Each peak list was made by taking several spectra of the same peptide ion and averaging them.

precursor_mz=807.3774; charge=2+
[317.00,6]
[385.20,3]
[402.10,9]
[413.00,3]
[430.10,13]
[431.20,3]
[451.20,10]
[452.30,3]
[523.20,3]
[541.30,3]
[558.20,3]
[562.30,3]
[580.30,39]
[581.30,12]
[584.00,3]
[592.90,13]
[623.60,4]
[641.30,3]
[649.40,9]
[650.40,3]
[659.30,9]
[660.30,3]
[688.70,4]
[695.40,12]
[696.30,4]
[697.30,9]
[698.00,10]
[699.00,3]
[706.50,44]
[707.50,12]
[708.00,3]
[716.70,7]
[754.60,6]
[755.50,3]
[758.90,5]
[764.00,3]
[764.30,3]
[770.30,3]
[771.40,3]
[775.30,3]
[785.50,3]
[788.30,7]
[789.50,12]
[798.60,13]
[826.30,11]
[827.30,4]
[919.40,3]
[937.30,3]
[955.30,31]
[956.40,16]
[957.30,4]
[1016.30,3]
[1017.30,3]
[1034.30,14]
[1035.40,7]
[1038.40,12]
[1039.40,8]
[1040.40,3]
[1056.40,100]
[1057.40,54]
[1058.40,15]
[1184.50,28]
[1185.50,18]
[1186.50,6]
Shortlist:
1. SDNLKTEMDEYIR, 99%
Modified residues: none; Formula: C67H108N18O26S; Intensity explained: 80%; Cleavages seen: 10 of 12; Species: Escherichia coli; Residues whose order the peaks leave open: Y11-R13
Peak assignments: b3 317.00 | a4 402.10 | b4 430.10 | b4 isotope 431.20 | y3 451.20 | y3 isotope 452.30 | b5-NH3 541.30 | b5 558.20 | y4-H2O 562.30 | y4 580.30 | y4 isotope 581.30 | y9++ 592.90 | b6-H2O 641.30 | y10++ 649.40 | b6 659.30 | b6 isotope 660.30 | y5 695.40 | y5 isotope 696.30 | y11-H2O++ 697.30 | y11++ 706.50 | y12++ 764.00 | b7-H2O 770.30 | b7 788.30 | precursor-H2O++ 798.60 | y6 826.30 | y6 isotope 827.30 | b8 919.40 | y7-H2O 937.30 | y7 955.30 | y7 isotope 956.40 | b9-H2O 1016.30 | b9 1034.30 | b9 isotope 1035.40 | y8-H2O 1038.40 | y8 1056.40 | y8 isotope 1057.40 | y9 1184.50 | y9 isotope 1185.50

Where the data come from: Sample from Escherichia coli. The technique used to fragment the peptides was CID. MS2 resolution: low (0.5 m/z tolerance).